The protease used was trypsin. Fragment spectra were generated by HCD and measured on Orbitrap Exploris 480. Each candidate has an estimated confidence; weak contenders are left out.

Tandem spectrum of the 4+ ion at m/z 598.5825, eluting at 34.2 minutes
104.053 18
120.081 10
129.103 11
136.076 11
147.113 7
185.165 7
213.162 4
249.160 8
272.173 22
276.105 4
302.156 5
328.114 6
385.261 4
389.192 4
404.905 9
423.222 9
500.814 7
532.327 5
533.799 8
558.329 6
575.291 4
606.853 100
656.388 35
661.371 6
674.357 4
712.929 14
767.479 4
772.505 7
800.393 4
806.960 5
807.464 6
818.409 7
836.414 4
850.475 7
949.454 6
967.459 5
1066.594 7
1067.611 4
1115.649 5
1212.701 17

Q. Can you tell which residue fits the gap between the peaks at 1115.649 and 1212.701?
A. The step is 97.052; proline (P) has residue mass 97.053 and matches it.

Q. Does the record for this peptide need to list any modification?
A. Nope.

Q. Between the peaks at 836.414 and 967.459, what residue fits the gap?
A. Spacing 131.045 -> methionine (M), residue mass 131.040.

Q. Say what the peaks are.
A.
y1 147.11
y6 772.51
y8^2 500.81
y9 1115.65
y9^2 558.33
y10 1212.70
y10^2 606.85
y10^3 404.91
y11^2 656.39
y12^2 712.93
y14^2 806.96
y15^2 850.48
b8 836.41
b9 967.46
y1-18 129.10
b5-18 575.29
b6-18 674.36
b8-18 818.41
b9-18 949.45
a2 249.16
internal-IV-28 185.17
internal-IV 213.16
internal-GMI 302.16
internal-PDD 328.11
imm. M 104.05
imm. Y 136.08
y14^2 isotope 807.46

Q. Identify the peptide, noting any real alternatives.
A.
- YLQTSVSGMIVPDDIVERLKK - 0.99

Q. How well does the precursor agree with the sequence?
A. Error +5.4 ppm vs. calculated m/z 598.5793.

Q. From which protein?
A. Methylenetetrahydrofolate reductase (SAMN02745219_00964, A0A1M6DLP4, Desulfofundulus thermosubterraneus), residues 232 to 252.

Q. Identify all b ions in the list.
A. b8 and b9.

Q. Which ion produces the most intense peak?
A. That's y10^2 at m/z 606.853, in other words the last 10 residues (PDDIVERLKK), charge 2+.